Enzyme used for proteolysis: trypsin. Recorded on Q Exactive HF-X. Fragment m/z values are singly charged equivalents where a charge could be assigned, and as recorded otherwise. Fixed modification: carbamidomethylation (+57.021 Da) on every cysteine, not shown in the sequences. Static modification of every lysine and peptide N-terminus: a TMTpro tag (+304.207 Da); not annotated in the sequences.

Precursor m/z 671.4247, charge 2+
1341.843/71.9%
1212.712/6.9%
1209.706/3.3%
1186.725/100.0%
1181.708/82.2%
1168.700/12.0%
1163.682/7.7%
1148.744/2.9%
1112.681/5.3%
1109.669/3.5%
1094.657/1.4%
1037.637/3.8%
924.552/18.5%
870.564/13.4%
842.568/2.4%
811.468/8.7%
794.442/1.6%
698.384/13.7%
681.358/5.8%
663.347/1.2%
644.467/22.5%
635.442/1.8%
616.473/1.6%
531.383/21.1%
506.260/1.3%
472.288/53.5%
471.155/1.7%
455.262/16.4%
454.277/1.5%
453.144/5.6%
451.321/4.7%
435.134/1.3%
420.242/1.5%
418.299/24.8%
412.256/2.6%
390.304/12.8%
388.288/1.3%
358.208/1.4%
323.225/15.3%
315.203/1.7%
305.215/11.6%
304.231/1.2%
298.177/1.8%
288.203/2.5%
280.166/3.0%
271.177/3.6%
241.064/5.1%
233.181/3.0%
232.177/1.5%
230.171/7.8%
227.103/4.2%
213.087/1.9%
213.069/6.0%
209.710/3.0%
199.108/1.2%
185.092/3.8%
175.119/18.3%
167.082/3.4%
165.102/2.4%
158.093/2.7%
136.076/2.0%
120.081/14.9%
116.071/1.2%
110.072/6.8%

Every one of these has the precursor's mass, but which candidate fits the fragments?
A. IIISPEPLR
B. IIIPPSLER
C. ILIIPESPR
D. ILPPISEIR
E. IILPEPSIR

Answer: E
Matching the b and y ions to the spectrum gives 8 for A, 7 for B, 7 for C, 6 for D and 10 for E.

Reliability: 99%
Fragment annotation:
ion	m/z
prec	1341.843
y4	472.288
b1	418.299
b3	644.467
b2	531.383
y8	924.552
y1	175.119
y4-NH3	455.262
y6	698.384
b5	870.564
a1	390.304
intact tag	305.215
y7	811.468
y6-NH3	681.358
y2-NH3	271.177
internal-PSI-H2O	280.166
y1-NH3	158.093
y2	288.203
a5	842.568
internal-PSI	298.177
a3	616.473
y7-NH3	794.442
y4-H2O	454.277
y3-NH3	358.208